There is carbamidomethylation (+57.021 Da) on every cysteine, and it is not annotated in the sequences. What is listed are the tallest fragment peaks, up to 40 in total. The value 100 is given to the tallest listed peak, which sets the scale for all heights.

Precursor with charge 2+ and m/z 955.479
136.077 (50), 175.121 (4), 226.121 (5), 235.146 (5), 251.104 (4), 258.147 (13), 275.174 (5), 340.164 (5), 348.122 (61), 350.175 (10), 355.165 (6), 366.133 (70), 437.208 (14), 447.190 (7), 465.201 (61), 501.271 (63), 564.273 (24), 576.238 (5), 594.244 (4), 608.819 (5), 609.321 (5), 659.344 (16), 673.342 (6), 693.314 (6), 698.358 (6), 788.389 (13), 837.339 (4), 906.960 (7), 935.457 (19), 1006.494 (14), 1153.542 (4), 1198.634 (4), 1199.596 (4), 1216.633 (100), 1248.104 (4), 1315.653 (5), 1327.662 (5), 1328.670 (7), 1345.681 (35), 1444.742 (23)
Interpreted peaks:
| m/z | ion |
|---|---|
| 1216.633 | y11+ |
| 501.271 | y4+ |
| 136.077 | Imm-Y |
| 1345.681 | y12+ |
| 1444.742 | y13+ |
| 935.457 | y8+ |
| 659.344 | y6+ |
| 1006.494 | y9+ |
| 258.147 | y2-NH3+ |
| 788.389 | y7+ |
| 1328.670 | y12-H2O+ iso1 |
| 673.342 | y12++ |
| 355.165 | int. PEQ |
| 609.321 | y11++ iso1 |
| 608.819 | y11++ |
| 1327.662 | y12-H2O+ |
| 275.174 | y2+ |
| 1198.634 | y11-H2O+ |
| 1199.596 | y11-NH3+ |
Putative peptide: (+42.01)-FYIVEPLAFEGTPEQK, 90%
Modified residues: acetylation on the N-terminus
Formula: C91H132N18O27
Monoisotopic mass: 1908.9509 Da
Bonds covered: 9 of 15
Protein: Beta-hexosaminidase subunit alpha (HEXA, P06865)
Taxon: Homo sapiens
Measured neutral mass: 1908.943 Da

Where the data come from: The biological source of the sample is Homo sapiens. The fragments were produced by HCD.